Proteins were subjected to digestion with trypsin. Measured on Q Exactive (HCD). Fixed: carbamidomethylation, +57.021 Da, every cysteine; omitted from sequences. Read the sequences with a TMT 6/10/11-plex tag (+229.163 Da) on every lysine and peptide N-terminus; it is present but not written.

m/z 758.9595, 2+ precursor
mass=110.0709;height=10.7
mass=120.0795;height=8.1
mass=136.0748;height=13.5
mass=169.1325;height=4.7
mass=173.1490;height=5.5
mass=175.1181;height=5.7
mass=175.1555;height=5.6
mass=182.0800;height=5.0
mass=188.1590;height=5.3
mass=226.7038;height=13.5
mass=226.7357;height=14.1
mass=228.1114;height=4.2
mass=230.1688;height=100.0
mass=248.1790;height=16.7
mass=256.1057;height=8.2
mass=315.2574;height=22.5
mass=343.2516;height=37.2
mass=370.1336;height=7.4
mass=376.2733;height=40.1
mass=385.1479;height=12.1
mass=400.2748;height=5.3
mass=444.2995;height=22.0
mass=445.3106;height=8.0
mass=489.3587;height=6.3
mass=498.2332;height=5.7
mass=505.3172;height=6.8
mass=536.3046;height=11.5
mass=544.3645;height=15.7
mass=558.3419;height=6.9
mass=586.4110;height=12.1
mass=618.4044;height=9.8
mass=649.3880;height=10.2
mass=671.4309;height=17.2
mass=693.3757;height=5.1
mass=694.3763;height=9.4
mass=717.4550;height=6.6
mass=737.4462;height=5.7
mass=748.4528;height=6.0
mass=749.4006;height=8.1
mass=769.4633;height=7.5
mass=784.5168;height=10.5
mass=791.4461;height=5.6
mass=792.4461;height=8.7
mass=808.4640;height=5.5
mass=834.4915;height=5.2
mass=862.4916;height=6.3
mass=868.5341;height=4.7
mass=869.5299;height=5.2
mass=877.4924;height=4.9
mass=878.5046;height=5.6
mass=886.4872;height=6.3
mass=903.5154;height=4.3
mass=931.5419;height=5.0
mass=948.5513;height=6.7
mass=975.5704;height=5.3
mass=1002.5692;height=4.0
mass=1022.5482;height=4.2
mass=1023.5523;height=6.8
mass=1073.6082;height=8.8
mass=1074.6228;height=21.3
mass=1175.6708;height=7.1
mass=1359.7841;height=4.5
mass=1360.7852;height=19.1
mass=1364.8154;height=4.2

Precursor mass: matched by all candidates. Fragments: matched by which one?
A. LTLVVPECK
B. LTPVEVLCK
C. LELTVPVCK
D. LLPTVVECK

Select B (LTPVEVLCK).

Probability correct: 0.99
Fragment annotation:
whole tag	230.1688
a1	315.2574
b1	343.2516
y1	376.2733
b2	444.2995
b2 iso1	445.3106
y2	536.3046
y3	649.3880
y4	748.4528
b5	769.4633
b6	868.5341
y5	877.4924
y7	1073.6082